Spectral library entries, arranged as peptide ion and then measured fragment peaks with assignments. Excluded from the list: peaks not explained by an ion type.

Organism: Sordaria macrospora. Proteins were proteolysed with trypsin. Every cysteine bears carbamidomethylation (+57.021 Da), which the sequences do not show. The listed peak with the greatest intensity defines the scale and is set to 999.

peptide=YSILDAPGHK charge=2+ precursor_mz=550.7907
86.097 999 imm. L/I
110.071 62 imm. H
129.102 103 y1-H2O
130.086 38 y1-NH3
136.076 666 imm. Y
147.113 67 y1
173.129 111 int SI-CO
199.181 125 int IL-CO
201.123 73 int SI
223.107 358 a2
227.175 70 int IL
229.117 14 int LD
233.092 127 b2-H2O
251.102 366 b2
266.160 47 y2-H2O
284.170 109 y2
292.139 67 int PGH
314.207 12 int SIL
341.195 60 y3
346.175 349 b3-H2O
369.198 17 y7 2+
420.236 85 y4-H2O
425.741 38 y8 2+
438.246 599 y4
509.283 433 y5
606.296 74 y6-H2O
624.309 647 y6
719.389 73 y7-H2O
737.395 778 y7
832.462 16 y8-H2O
850.480 329 y8
919.497 21 y9-H2O
937.506 218 y9
Confidence: confident, 99%

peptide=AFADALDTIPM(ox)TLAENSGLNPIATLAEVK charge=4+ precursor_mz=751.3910
211.143 34 int IP
219.112 98 b2
245.094 94 int PM(ox)
246.181 40 y2
258.110 19 int ADA
282.181 22 int PIA
300.153 34 int DAL
315.127 22 int AEN
325.188 17 int LNP
328.131 47 int PM(ox)T-H2O
334.140 26 int FAD
346.144 87 int PM(ox)T
357.217 19 y3-H2O
405.176 43 b4
446.260 36 y4
459.225 22 int TIPM(ox)
476.210 61 b5
528.304 33 y10 2+
530.262 35 int PM(ox)TLA
559.345 35 y5
589.297 83 b6
659.301 69 int PM(ox)TLAE
660.389 142 y6
704.321 23 b7
731.432 496 y7
787.364 137 b8-H2O
805.372 114 b8
844.508 47 y8
941.567 999 y9
1055.602 229 y10
1144.526 61 b11-H2O
1168.693 25 y11
Confidence: confident, 99%

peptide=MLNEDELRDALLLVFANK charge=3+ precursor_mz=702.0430
147.110 67 y1
213.160 28 int LV
217.137 999 a2
244.127 41 y2-NH3
261.156 196 y2
315.165 30 y3-NH3
318.181 20 int VFA
332.192 176 y3
359.172 37 b3
462.236 37 y4-NH3
479.261 318 y4
578.329 254 y5
594.272 52 b10 2+
686.913 47 y12 2+
691.416 175 y6
751.435 73 y13 2+
804.491 137 y7
808.952 166 y14 2+
873.487 143 y15 2+
917.575 38 y8
921.978 143 y16-NH3 2+
930.495 686 y16 2+
987.032 255 y17 2+
1187.529 117 b10
1300.605 119 b11
Confidence: confident, 99%

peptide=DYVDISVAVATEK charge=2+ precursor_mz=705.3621
129.103 43 y1-H2O
130.086 17 y1-NH3
136.076 126 imm. Y
147.113 47 y1
171.113 14 int VA
187.107 33 int SV
201.123 40 int IS
215.102 38 int VD
229.119 18 int DI
251.103 999 a2
258.145 63 y2-H2O
276.157 32 y2
279.098 690 b2
357.212 19 int SVAV
377.203 135 y3
378.163 115 b3
415.219 18 int VDIS
430.229 49 y4-H2O
448.242 188 y4
493.194 159 b4
547.311 111 y5
618.346 163 y6
717.415 118 y7
804.446 356 y8
917.532 63 y9
1032.560 145 y10
1131.617 29 y11
Confidence: confident, 99%

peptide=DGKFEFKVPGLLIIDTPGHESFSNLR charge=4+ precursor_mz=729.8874
227.175 61 int LL
229.118 47 int ID
268.165 204 int PGL
276.171 50 int KF
283.140 69 b3-H2O
381.249 200 int PGLL
448.215 66 b4
494.333 119 int PGLLI
577.259 78 b5
607.413 44 int PGLLII
636.345 43 y5
723.377 201 y6
727.859 44 y13-H2O 2+
852.423 349 b7
933.485 237 b8-H2O
989.477 180 y8
1143.553 999 y10
1226.589 45 y11-H2O
1244.596 479 y11
1331.728 143 b12
1341.611 115 y12-H2O
1359.627 317 y12
1472.715 599 y13
1585.793 378 y14
1680.869 36 y15-H2O
1698.881 197 y15
1948.003 65 y18-H2O
1966.031 614 y18
Confidence: confident, 99%